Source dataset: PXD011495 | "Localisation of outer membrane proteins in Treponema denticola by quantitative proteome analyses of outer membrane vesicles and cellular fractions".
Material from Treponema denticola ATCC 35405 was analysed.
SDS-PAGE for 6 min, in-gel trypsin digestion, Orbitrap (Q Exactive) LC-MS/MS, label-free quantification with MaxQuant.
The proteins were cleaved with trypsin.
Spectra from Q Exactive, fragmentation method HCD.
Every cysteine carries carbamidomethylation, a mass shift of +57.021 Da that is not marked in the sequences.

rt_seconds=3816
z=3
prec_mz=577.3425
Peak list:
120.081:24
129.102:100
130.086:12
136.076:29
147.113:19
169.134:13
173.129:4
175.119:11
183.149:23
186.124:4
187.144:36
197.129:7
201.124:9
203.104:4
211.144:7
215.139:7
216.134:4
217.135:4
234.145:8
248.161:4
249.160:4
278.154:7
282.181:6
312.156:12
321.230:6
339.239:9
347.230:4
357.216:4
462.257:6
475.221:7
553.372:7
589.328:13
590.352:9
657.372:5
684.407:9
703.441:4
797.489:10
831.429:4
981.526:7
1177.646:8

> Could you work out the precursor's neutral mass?
It is 1729.006 Da, since (m/z − 1.00728) × 3 gives that value.

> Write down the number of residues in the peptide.
Length: 15 residues.

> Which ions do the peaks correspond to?
ion	m/z
y1	147.113
y2	234.145
y3	347.230
y4	462.257
y5	590.352
y6	703.441
y8	981.526
y10	1177.646
y10++	589.328
b2	215.139
b5	553.372
y1-H2O	129.102
y1-NH3	130.086
y2-H2O	216.134
b2-H2O	197.129
a2	187.144
int. PVD	312.156
int. IKP	339.239
int. IKD	357.216
int. PVDY	475.221
immonium Y	136.076

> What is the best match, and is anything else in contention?
- TIKPIPVDYIKDISK [99%]

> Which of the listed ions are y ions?
y1, y2, y3, y4, y5, y6, y8 and y10.

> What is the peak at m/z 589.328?
m/z: 589.328 | Ion: y10++ | Description: the last 10 residues (PVDYIKDISK), charge 2+

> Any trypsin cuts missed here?
Count: 1. Location: after K11.